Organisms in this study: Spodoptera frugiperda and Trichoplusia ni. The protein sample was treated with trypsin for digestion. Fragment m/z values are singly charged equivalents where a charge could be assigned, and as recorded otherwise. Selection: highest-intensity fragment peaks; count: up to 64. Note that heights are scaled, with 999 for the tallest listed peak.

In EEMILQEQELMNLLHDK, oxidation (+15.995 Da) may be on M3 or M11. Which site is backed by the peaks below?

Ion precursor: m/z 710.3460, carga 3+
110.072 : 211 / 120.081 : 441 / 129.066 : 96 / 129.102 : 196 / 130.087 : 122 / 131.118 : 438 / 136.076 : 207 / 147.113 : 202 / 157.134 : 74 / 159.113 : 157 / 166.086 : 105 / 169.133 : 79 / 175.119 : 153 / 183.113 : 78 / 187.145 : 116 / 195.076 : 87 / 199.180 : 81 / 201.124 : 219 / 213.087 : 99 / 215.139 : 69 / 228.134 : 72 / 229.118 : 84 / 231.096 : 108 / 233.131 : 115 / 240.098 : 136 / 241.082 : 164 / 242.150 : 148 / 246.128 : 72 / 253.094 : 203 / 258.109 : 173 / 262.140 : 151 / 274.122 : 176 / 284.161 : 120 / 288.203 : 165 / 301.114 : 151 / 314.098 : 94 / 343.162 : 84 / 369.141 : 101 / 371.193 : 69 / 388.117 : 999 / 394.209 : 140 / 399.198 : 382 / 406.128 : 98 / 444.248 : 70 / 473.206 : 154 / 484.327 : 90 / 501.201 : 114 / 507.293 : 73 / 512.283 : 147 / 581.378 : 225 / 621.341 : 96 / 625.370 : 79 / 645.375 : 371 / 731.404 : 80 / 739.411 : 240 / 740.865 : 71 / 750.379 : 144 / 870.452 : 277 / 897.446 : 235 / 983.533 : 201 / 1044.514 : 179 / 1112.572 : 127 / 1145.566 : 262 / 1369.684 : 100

Modified at M3: EEM[Oxidation]ILQEQELMNLLHDK. What is seen for y8 at 983.533, y9 at 1112.572 and y11 at 1369.684 fits M3 and does not fit M11.

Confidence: 99%
Peaks accounted for: [(110.072, "immonium H"), (129.102, "y1-H2O"), (130.087, "y1-NH3"), (147.113, "y1"), (231.096, "a2"), (241.082, "b2-H2O"), (262.140, "y2"), (371.193, "internal LQE"), (388.117, "b3-H2O"), (399.198, "y3"), (406.128, "b3"), (501.201, "b4-H2O"), (512.283, "y4"), (625.370, "y5"), (739.411, "y6"), (740.865, "y12-NH3++"), (870.452, "y7"), (983.533, "y8"), (1112.572, "y9"), (1369.684, "y11")]